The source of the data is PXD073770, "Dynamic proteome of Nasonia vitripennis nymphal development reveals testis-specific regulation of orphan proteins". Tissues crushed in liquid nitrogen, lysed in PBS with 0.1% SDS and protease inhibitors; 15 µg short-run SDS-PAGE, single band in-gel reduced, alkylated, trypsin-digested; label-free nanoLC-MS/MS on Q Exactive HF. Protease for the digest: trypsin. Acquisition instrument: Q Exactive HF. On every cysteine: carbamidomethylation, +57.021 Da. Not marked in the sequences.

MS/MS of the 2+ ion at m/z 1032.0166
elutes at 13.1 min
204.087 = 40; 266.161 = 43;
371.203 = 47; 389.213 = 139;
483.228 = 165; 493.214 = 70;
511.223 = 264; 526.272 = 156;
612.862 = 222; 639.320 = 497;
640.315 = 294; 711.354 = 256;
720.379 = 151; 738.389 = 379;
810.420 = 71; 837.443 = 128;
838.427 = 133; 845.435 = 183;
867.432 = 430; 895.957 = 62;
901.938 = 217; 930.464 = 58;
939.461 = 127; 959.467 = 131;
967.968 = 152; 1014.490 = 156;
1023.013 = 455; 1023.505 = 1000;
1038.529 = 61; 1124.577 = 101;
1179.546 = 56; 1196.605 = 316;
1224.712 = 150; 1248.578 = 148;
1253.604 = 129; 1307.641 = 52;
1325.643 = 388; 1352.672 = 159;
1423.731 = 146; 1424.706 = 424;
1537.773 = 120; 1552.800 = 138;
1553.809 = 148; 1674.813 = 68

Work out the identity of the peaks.
y4 = 389.213 | y5 = 526.272 | y6 = 640.315 | y7 = 711.354 | y8 = 810.420 | y9 = 939.461 | y10 = 1038.529 | y12 = 1196.605 | y13 = 1325.643 | y14 = 1424.706 | y15 = 1552.800 | y16^2 = 845.435 | y17^2 = 895.957 | b5 = 511.223 | b6 = 639.320 | b7 = 738.389 | b8 = 867.432 | b11 = 1124.577 | b12 = 1253.604 | b13 = 1352.672 | b14 = 1423.731 | b15 = 1537.773 | b16 = 1674.813 | b17^2 = 901.938 | b18^2 = 930.464 | y4-H2O = 371.203 | y13-H2O = 1307.641 | b5-H2O = 493.214 | b7-H2O = 720.379 | a5 = 483.228 | prec-H2O^2 = 1023.013 | prec-NH3^2 = 1023.505 | int. HK = 266.161 | y15 isotope = 1553.809

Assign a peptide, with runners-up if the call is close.
SGQTHKVEGTVEVANHQGGK - 0.99

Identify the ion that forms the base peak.
The peak at m/z 1023.505 belongs to prec-NH3^2, i.e. the whole peptide after loss of ammonia.

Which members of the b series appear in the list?
b5, b6, b7, b8, b11, b12, b13, b14, b15, b16, b17 and b18.

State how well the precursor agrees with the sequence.
The theoretical m/z is 1032.0169, which gives an error of -0.3 ppm.